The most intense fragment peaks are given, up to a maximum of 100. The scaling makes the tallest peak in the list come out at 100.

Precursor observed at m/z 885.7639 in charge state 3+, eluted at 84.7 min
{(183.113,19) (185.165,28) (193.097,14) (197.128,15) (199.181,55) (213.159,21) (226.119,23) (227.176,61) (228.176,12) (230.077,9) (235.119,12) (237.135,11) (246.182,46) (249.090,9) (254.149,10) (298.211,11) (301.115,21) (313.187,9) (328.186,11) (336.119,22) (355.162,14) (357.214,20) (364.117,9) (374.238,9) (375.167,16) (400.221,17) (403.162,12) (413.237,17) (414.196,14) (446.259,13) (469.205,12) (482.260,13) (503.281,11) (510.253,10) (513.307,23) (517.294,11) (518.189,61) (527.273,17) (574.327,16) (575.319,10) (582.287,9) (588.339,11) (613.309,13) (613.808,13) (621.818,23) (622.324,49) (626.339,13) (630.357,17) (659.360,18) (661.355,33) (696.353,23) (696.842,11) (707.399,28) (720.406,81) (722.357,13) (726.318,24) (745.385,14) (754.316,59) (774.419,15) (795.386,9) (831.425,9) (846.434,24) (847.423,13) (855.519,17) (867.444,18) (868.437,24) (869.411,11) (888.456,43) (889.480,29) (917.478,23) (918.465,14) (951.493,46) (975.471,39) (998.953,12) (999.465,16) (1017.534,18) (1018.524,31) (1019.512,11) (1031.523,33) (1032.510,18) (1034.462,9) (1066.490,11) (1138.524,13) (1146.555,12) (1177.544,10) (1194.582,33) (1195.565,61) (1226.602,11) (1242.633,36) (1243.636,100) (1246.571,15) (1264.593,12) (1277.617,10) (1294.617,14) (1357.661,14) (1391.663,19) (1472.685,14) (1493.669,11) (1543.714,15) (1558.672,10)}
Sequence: [-17.0265]-QAGYDVHPSKPTPVGYSGGDAAAAEVK, secure
Chemical formula: C117H175N31O40
Calculated monoisotopic mass: 2654.2613 Da
Share of listed intensity explained: 35%
Bonds covered: 17 of 26
Organism: Caenorhabditis elegans
Measured neutral mass: 2654.270 Da
Peak annotations: 246.182: y2 +VK, 446.259: y4 +AE, 517.294: y5 +A, 588.339: y6 +A, 659.360: y7 +A, 831.425: y9 +GD, 888.456: y10 +G, 975.471: y11 +S, 1138.524: y12 +Y, 1195.565: y13 +G, 1294.617: y14 +V, 1391.663: y15 +P, 696.353: y15(2+), 795.386: y17(2+) +PT, 951.493: y20(2+) +PSK, 403.162: b4, 518.189: b5 +D, 754.316: b7 +VH, 1066.490: b10 +PSK, 582.287: b11(2+) +P, 1264.593: b12 +T, 998.953: b20(2+), 1034.462: b21(2+) +A, 357.214: y3-18, 1177.544: y13-18, 1277.617: y14-17, 1246.571: b12-18, 722.357: b14-17(2+), 375.167: a4, 726.318: a7, 230.077: internal-GGD, 254.149: internal-PVG, 301.115: internal-GGDA, 313.187: internal-PSK, 336.119: internal-GYD

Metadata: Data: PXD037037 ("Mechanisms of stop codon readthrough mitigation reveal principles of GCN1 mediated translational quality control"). The study's record names Caenorhabditis elegans and Homo sapiens. Protease used: trypsin. Fragmentation was carried out by HCD, with Q Exactive HF as the instrument.